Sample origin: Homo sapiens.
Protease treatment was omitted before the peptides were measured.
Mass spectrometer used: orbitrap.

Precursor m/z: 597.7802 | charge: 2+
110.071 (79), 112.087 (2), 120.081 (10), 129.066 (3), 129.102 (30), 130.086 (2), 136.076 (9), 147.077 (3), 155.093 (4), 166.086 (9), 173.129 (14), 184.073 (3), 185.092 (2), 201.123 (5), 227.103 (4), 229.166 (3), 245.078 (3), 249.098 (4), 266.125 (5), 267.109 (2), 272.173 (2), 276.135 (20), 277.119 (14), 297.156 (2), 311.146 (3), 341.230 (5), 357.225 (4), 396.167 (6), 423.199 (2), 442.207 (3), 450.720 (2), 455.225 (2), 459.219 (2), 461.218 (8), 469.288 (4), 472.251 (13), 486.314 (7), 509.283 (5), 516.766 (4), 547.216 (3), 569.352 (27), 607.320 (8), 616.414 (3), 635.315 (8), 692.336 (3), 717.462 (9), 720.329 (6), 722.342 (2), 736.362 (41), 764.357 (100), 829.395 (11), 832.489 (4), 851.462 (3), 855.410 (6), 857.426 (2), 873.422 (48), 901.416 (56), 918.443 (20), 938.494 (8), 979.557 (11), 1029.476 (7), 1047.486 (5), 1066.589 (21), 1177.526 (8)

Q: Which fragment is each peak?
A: 166.09 = y1, 201.12 = b2, 357.23 = b3, 472.25 = b4, 635.32 = b5, 764.36 = b6, 901.42 = b7, 1029.48 = b8, 276.14 = y2-H2O, 277.12 = y2-NH3, 455.23 = b4-NH3, 442.21 = b7-H2O^2, 173.13 = a2, 607.32 = a5, 736.36 = a6, 873.42 = a7, 249.10 = int. EH-H2O, 266.13 = int. HQ, 267.11 = int. EH, 110.07 = Imm-H, 112.09 = Imm-R-NH3, 120.08 = Imm-F, 136.08 = Imm-Y

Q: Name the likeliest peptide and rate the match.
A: TVRDYEHQF
P(correct): 0.99
Looks chimeric with: KSFDTSLIRK, charge 2, m/z 597.85; its peaks: 616.41 = y5, 717.46 = y6, 832.49 = y7, 979.56 = y8, 1066.59 = y9